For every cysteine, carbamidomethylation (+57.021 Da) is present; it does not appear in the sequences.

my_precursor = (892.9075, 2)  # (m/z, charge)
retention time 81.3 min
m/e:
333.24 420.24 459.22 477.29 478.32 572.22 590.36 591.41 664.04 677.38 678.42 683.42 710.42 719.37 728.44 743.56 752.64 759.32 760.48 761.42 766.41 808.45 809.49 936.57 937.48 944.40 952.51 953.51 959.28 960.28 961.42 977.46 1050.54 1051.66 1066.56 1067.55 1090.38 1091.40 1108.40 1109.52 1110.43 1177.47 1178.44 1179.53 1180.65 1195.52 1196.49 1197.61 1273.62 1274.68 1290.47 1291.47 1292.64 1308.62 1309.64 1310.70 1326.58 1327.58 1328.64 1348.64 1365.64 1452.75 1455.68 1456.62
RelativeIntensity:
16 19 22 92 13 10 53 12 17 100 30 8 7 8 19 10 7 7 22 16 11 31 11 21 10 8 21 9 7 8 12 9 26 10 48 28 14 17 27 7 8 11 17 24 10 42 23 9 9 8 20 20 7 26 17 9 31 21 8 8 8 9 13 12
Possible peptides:
* SIEEM(ox)ENQMSLGSSVK - 0.98
Chemical formula: C71H121N19O30S2; Calculated monoisotopic mass: 1783.7968 Da; Error: +2.0 ppm; Bonds covered: 11 of 15; Protein match: Uncharacterized protein (B9G79_16950, A0A1Z3NCI1); Position in protein: 139-154; Taxon: Bdellovibrio bacteriovorus; Precursor neutral mass: 1783.800 Da; Residues whose order the peaks leave open: S1-E3, S14-K16
Fragment ions: {"y3": 333.24, "y4": 420.24, "b4": 459.22, "y5": 477.29, "y5 iso1": 478.32, "y6": 590.36, "y6 iso1": 591.41, "y12^2": 664.04, "y7": 677.38, "y7 iso1": 678.42, "y13^2": 728.44, "y8": 808.45, "y8 iso1": 809.49, "y9": 936.57, "y9 iso1": 937.48, "b8-H2O": 959.28, "b8-NH3": 960.28, "b8": 977.46, "y10": 1050.54, "y10 iso1": 1051.66, "b9-H2O": 1090.38, "b9-NH3": 1091.40, "b9": 1108.40, "b9 iso1": 1109.52, "b10-H2O": 1177.47, "b10-NH3": 1178.44, "y11": 1179.53, "y11 iso1": 1180.65, "b10": 1195.52, "b10 iso1": 1196.49, "b11-H2O": 1290.47, "b11-NH3": 1291.47, "b11-NH3 iso1": 1292.64, "b11 or y12-H2O": 1308.62, "y12": 1326.58, "y12 iso1": 1327.58, "b12-NH3": 1348.64, "b12": 1365.64, "b13": 1452.75, "y13": 1455.68, "y13 iso1": 1456.62}

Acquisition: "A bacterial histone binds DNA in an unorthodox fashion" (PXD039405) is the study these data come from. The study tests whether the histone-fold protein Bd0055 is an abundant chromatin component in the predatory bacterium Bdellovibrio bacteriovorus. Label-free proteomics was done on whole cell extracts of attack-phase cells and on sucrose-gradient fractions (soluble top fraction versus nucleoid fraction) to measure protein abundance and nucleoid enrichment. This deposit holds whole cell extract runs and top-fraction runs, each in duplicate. Sample details: organism: Bdellovibrio bacteriovorus; material: cells; extract: sucrose gradient top fraction (soluble cytosolic proteins); method: LTQ Orbitrap Velos, CID, 120 min stepped gradient. The proteins had been digested by trypsin. Fragmentation | CID. Fragment masses are of low resolution, good to about 0.5 m/z.